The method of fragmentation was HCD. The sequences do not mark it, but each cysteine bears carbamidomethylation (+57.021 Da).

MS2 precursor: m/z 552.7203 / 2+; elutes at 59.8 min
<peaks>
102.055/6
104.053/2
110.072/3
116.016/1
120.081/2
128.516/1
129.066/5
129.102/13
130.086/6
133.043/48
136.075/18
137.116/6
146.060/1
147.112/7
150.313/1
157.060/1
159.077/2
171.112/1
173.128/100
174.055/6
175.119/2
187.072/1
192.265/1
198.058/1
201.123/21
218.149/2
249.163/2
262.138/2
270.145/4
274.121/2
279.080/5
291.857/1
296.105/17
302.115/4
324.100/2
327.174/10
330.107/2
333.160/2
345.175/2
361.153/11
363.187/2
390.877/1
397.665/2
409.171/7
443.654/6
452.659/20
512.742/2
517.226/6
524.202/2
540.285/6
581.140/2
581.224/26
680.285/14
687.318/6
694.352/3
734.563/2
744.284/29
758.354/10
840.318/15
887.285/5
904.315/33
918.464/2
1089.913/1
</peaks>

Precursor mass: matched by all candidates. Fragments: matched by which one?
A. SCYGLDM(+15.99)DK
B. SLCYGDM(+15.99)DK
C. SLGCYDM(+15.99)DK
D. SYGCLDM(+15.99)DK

B, peptide SLCYGDM(+15.99)DK. Ion types: b and y; matched: 4 for A, 10 for B, 7 for C and 4 for D.

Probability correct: 99%
Peak identities: 173.128 = a2, 133.043 = imm. C(cam), 904.315 = y7, 744.284 = y6, 581.224 = y5, 201.123 = b2, 452.659 = y7^2, 136.075 = imm. Y, 296.105 = int(CY-28), 840.318 = y7-64, 680.285 = y6-64, 129.102 = y1-18, 361.153 = b3, 147.112 = y1, 409.171 = y3, 517.226 = y5-64, 130.086 = y1-17, 443.654 = y7-18^2, 887.285 = y7-17, 324.100 = int(CY), 262.138 = y2, 524.202 = y4, 345.175 = y3-64, 274.121 = int(LC), 333.160 = a3, 104.053 = imm. M